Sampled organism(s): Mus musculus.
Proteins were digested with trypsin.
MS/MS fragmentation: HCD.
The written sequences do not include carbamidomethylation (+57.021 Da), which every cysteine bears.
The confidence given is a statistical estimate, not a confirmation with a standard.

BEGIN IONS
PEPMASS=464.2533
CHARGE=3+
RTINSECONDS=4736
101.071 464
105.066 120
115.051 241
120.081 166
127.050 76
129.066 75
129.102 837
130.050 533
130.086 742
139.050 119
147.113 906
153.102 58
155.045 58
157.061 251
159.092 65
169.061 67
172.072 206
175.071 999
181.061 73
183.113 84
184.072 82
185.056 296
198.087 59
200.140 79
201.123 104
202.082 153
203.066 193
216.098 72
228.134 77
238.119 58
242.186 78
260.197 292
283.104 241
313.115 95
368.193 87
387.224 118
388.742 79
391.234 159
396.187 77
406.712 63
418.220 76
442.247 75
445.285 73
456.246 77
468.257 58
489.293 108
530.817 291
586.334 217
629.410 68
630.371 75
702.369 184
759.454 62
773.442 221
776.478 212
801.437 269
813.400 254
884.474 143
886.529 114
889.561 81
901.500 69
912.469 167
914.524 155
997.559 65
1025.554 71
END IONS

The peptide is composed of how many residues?
The peptide is 12 residues long.

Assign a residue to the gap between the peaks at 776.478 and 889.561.
Taking the difference yields 113.083, in agreement with leucine or isoleucine (L/I), residue mass 113.084.

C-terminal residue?
The residue is lysine (K).

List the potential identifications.
DSQGNLFRNVLK, high, 99%

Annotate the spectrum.
101.071 [immonium Q]; 120.081 [immonium F]; 129.102 [y1-H2O]; 130.086 [y1-NH3]; 147.113 [y1]; 172.072 [internal GN]; 175.071 [a2]; 185.056 [b2-H2O]; 198.087 [internal SQ-H2O]; 200.140 [internal NL-CO]; 203.066 [b2]; 216.098 [internal SQ]; 228.134 [internal NL]; 242.186 [y2-H2O]; 260.197 [y2]; 313.115 [b3-H2O]; 388.742 [y6^2+]; 418.220 [internal FRN]; 445.285 [y7^2+]; 530.817 [y9^2+]; 586.334 [y10-NH3^2+]; 629.410 [y5]; 759.454 [y6-NH3]; 776.478 [y6]; 889.561 [y7]

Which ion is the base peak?
The ion a2 accounts for m/z 175.071: the first 2 residues (DS), charge 1+, minus CO.

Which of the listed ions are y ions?
y1, y2, y5, y6, y7 and y9.